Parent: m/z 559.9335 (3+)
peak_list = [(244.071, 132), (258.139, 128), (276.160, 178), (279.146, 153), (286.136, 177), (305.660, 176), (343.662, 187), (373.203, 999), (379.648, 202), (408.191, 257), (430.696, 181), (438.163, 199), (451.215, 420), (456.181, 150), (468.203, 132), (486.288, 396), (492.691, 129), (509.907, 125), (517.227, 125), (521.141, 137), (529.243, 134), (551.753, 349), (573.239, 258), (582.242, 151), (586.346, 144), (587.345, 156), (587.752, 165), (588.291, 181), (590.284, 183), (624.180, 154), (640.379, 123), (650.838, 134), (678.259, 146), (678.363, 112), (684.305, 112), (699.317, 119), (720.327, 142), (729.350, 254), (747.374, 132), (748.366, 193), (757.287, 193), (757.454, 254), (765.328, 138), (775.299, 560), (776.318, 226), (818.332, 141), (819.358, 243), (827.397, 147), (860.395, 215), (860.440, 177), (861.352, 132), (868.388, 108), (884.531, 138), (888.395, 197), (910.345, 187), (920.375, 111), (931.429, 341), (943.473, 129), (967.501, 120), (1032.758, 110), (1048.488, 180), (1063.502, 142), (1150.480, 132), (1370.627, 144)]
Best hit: RQAEAM(ox)DIDAEREK (tentative, 60%)
Observed mass: 1676.779 Da
Interpreted peaks: 276.160 = y2; 729.350 = y6-18; 747.374 = y6; 818.332 = b7; 860.440 = y7; 931.429 = b8

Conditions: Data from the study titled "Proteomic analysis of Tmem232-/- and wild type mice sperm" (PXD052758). This sample is of Mus musculus origin. Protease: trypsin. The mass spectrometer was timsTOF Pro. Multiply charged fragments may be listed at their singly charged m/z, since the data were charge-deconvoluted.